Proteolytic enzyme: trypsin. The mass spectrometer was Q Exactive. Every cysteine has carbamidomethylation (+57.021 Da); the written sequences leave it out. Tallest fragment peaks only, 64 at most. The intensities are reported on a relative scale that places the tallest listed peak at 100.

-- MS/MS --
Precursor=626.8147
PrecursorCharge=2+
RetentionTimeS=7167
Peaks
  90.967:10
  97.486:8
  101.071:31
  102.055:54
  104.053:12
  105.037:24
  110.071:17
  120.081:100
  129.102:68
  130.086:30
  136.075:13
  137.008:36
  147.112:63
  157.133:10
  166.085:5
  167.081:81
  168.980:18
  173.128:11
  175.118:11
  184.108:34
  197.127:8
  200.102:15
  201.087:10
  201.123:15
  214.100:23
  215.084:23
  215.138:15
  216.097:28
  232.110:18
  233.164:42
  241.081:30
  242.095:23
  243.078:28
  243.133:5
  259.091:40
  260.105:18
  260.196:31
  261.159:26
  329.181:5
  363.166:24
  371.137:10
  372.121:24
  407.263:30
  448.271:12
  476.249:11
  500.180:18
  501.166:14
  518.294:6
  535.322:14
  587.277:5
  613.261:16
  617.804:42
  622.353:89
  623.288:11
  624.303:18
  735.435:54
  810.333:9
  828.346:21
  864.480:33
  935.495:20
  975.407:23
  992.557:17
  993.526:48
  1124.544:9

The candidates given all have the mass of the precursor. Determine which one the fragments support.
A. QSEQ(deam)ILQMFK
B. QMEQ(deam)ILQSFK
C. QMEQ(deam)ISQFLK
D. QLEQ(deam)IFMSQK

C = QMEQ(deam)ISQFLK. Matched b and y ion counts: 4 for A, 7 for B, 9 for C and 2 for D.

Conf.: 99%
Peaks accounted for: y1 147.11 | y2 260.20 | y3 407.26 | y4 535.32 | y5 622.35 | y6 735.44 | y7 864.48 | y8 993.53 | b2 260.11 | y1-H2O 129.10 | y1-NH3 130.09 | y4-NH3 518.29 | b2-H2O 242.10 | b2-NH3 243.08 | b3-H2O 371.14 | b3-NH3 372.12 | b4-H2O 500.18 | b4-NH3 501.17 | b5-H2O 613.26 | b7-H2O 828.35 | a1 101.07 | a2 232.11 | precursor-H2O++ 617.80 | int IS-CO 173.13 | int IS 201.12 | int Q(deam)I-CO 215.14 | int SQ 216.10 | int FL-CO 233.16 | int EQ(deam)-H2O 241.08 | int Q(deam)I 243.13 | int EQ(deam) 259.09 | int FL 261.16 | int ISQ 329.18 | int SQF 363.17 | int ISQF 476.25 | imm(E) 102.06 | imm(M) 104.05 | imm(F) 120.08